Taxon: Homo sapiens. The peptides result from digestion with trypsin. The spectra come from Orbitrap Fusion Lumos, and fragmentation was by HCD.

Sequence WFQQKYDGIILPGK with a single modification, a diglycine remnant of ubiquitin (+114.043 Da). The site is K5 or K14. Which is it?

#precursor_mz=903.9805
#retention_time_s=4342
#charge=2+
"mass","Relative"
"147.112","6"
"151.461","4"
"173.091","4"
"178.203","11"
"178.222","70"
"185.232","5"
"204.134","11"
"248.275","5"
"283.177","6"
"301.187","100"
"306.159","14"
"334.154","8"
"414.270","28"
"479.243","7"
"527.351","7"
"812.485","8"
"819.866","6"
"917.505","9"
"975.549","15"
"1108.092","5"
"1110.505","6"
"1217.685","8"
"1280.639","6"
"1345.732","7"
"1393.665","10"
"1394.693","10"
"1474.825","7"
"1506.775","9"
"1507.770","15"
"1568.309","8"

Site: K5. Peptide: WFQQK(gg)YDGIILPGK. y3 at 301.187, y4 at 414.270 and y9 at 975.549 can be explained by K5 but not by K14.

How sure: 99%
Matched peaks: 301.187: y3, 414.270: y4, 975.549: y9, 1507.770: b11 isotope, 306.159: a2, 204.134: y2, 1393.665: b10, 1506.775: b11, 1217.685: y10, 334.154: b2, 812.485: y8, 527.351: y5, 1345.732: y11, 283.177: y3-H2O, 147.112: y1, 1110.505: b7